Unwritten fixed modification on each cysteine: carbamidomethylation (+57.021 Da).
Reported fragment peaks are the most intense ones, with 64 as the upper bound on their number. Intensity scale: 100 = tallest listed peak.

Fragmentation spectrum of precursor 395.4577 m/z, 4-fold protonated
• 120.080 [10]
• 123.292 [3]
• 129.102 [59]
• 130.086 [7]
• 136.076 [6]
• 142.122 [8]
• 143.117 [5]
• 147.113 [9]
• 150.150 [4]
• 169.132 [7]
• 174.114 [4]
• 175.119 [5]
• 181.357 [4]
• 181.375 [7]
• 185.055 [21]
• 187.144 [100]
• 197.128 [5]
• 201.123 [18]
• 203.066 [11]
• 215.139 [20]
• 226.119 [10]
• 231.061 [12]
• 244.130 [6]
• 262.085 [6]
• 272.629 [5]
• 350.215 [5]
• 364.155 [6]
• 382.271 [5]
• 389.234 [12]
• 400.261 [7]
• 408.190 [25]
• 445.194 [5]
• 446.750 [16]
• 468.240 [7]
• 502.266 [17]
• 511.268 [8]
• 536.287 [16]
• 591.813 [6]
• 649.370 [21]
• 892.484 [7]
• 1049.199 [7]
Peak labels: 147.113 (y(1)) | 408.190 (y(3)) | 536.287 (y(4)) | 649.370 (y(5)) | 389.234 (y(6)^2+) | 892.484 (y(7)) | 446.750 (y(7)^2+) | 511.268 (y(8)^2+) | 215.139 (b(2)) | 445.194 (b(4)) | 129.102 (y(1)-H2O) | 130.086 (y(1)-NH3) | 502.266 (y(8)-H2O^2+) | 197.128 (b(2)-H2O) | 187.144 (a(2)) | 203.066 (DD-CO internal) | 231.061 (DD internal) | 244.130 (DK internal) | 262.085 (CT internal)
Putative IDs:
  TIDDLEDKLKCTK: confident, 99%
Mods: only the fixed ones; Share of listed intensity explained: 69%; Cleavages seen: 9 of 12; Measured neutral mass: 1577.802 Da; Order taken from the database: T1-I2, C11-T12

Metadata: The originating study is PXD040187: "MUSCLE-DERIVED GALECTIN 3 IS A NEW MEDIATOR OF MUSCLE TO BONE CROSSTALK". Sample: Mus musculus. Cell proteins acetone-precipitated, dissolved in urea, trypsin-digested, reduced with DTT, alkylated with IAA, C18 cleanup; C18 Hypersil Gold 90 min gradient; Q Exactive DDA top7, CID with ion-trap fragment spectra; spectral counting. Digestion was done with trypsin. Acquired on Q Exactive.